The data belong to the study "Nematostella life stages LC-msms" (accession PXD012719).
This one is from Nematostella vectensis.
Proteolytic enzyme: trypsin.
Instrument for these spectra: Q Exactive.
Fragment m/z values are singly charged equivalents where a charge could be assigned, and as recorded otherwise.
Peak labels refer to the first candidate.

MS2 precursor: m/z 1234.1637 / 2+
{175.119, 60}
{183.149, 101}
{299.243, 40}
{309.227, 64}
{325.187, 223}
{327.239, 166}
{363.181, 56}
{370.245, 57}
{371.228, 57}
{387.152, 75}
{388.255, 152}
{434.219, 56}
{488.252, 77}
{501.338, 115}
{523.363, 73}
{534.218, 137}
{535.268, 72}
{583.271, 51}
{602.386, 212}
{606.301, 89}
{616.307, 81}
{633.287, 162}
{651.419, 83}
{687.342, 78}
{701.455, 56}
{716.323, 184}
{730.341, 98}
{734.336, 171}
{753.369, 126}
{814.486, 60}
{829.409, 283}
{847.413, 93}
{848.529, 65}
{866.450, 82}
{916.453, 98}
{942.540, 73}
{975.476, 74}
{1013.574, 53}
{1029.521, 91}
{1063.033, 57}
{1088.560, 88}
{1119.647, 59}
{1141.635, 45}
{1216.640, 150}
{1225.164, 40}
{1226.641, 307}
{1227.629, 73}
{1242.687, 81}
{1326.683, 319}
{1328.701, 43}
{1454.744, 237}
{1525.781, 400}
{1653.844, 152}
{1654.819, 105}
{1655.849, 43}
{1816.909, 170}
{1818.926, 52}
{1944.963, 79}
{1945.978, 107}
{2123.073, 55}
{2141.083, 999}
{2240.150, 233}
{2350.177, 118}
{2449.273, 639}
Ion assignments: 175.119 is y(1) | 299.243 is a(3) | 309.227 is b(3)-H2O | 325.187 is int PVQ | 327.239 is b(3) | 363.181 is y(3) | 434.219 is y(4) | 488.252 is int PVQY | 523.363 is b(5) | 535.268 is y(5) | 606.301 is y(6) | 616.307 is int PVQYQ | 651.419 is b(6) | 687.342 is int PVQYQA | 753.369 is y(7) | 814.486 is b(7) | 866.450 is y(8) | 942.540 is b(8) | 1013.574 is b(9) | 1029.521 is y(9) | 1141.635 is b(10) | 1225.164 is p-H2O++ | 1242.687 is b(11) | 1326.683 is y(12) | 1454.744 is y(13) | 1525.781 is y(14) | 1653.844 is y(15) | 1816.909 is y(16) | 1944.963 is y(17) | 1945.978 is y(17) isotope | 2123.073 is y(19)-H2O | 2141.083 is y(19) | 2240.150 is y(20)
Sequence: KVVPVQYQAQTPVYLFATAGMR
Probability: 99%
Modified residues: none | Chemical formula: C114H179N29O30S | Bonds covered: 17 of 21